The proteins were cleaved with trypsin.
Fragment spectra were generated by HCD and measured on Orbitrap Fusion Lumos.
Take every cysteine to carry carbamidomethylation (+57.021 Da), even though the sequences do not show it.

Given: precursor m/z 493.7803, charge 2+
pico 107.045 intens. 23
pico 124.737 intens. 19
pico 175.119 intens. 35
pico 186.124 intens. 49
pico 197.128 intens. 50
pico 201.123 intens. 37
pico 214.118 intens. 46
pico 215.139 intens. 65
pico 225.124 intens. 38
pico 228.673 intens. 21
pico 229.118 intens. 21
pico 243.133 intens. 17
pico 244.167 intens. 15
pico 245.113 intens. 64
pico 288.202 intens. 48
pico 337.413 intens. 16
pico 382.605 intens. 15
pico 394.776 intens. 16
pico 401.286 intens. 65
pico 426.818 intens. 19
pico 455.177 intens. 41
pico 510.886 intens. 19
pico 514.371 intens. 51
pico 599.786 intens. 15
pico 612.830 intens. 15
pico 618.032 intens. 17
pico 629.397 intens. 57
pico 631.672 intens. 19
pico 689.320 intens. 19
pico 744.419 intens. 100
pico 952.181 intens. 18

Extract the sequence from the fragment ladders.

In neutral form, the 2+ precursor at m/z 493.7803 has a mass of 985.546 Da.

y ions in order from the C-terminus, measured from water plus a proton (19.018):
y1 175.119: +156.101 = R
y2 288.202: +113.083 = L/I
y3 401.286: +113.084 = L/I
y4 514.371: +113.085 = L/I
y5 629.397: +115.026 = D
y6 744.419: +115.022 = D
Last y ion to whole peptide (MH+): 242.13 = a gap that fits E + L/I, or K + N (order open)

Sequence with mass gaps: {242.13}DDLLLR. L stands for leucine or isoleucine, which have the same mass.

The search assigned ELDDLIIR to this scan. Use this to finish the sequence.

- EL: calculated 242.127, observed 242.13
Total: 985.544 Da calculated, 985.546 Da from the precursor.

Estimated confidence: high
Interpreted peaks: 744.419 (y6), 215.139 (a2), 401.286 (y3), 629.397 (y5), 514.371 (y4), 288.202 (y2), 455.177 (b4-H2O), 225.124 (b2-H2O), 201.123 (int(LD-CO)), 175.119 (y1), 229.118 (int(LD)), 243.133 (b2)